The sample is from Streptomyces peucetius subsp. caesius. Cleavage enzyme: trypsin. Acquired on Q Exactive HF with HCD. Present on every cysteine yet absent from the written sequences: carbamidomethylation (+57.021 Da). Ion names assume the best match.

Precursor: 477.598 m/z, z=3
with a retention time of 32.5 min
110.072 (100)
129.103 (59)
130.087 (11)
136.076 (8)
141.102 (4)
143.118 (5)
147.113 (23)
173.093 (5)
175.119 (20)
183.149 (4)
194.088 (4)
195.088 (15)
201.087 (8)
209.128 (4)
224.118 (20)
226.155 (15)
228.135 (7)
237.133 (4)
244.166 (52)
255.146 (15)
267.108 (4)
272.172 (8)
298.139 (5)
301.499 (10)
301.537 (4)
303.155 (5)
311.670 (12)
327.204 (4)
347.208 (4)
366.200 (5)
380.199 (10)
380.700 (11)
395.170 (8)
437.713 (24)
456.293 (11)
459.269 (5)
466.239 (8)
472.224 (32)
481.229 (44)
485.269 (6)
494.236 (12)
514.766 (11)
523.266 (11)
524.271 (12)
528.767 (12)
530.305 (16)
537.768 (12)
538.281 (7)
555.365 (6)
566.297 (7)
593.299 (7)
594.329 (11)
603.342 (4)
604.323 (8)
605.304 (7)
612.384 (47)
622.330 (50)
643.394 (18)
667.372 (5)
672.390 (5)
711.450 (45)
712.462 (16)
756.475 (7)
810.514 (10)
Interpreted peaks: y1 (147.113), y2 (244.166), y6 (672.390), b2 (195.088), b5 (523.266), b6 (622.330), b6²⁺ (311.670), b7²⁺ (380.199), b8²⁺ (437.713), b9²⁺ (481.229), b10²⁺ (537.768), y1-H2O (129.103), y1-NH3 (130.087), y2-H2O (226.155), b6-H2O (604.323), b6-NH3 (605.304), b6-NH3²⁺ (303.155), b9-H2O²⁺ (472.224), b10-H2O²⁺ (528.767), internal-LN (228.135), internal-VH (237.133), internal-LNV (327.204), H immonium (110.072)
Match: HGTLNVHDSLLPK
Estimated confidence: 0.99
Modifications: none
Theoretical neutral mass: 1429.7678 Da
Bond coverage: 9 of 12
Species: Streptomyces peucetius
Order taken from the database: H1-G2, T3-N5
Further peaks fit a co-eluting peptide: KVGAEHVVGVALPR/3 at m/z 477.95, with y1 (175.119), y2 (272.172), y4 (456.293), b5 (485.269), y5 (555.365), y6 (612.384), y7 (711.450)